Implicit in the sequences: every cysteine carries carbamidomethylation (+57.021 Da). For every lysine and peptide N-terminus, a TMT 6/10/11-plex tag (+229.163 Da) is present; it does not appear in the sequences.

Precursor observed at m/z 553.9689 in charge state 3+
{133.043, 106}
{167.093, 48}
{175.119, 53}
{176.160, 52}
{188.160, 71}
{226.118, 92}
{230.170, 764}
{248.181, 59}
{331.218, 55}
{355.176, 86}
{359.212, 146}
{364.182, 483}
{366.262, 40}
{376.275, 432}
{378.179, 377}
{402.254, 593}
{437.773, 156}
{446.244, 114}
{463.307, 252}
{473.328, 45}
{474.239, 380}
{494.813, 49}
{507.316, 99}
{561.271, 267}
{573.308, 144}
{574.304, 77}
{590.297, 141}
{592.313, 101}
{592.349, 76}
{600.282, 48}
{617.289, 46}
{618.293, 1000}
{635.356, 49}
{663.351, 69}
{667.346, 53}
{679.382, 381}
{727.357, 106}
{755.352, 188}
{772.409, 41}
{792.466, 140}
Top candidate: ESN(deam)GHLISESK
ID confidence: very high, 99%
Modifications: deamidation on N3 | Calculated mass: 1658.8881 Da | Matched intensity: 60% | Bonds covered: 10 of 10 | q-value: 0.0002 | Protein match: Starch-binding domain-containing protein 1 (Stbd1, Q8C7E7) | Residues: 81-91 | Organism: Mus musculus
Assigned peaks:
| m/z | ion |
|---|---|
| 376.275 | y1 |
| 463.307 | y2 |
| 592.349 | y3 |
| 679.382 | y4 |
| 792.466 | y5 |
| 359.212 | b1 |
| 446.244 | b2 |
| 561.271 | b3 |
| 618.293 | b4 |
| 755.352 | b5 |
| 378.179 | b5^2 |
| 600.282 | b4-H2O |
| 590.297 | b9-H2O^2 |
| 331.218 | a1 |
| 727.357 | a5 |
| 230.170 | intact tag |

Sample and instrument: The sample material stems from Mus musculus. Sample details: material: liver. The protease used was trypsin. Measurements were performed with Q Exactive HF as the instrument.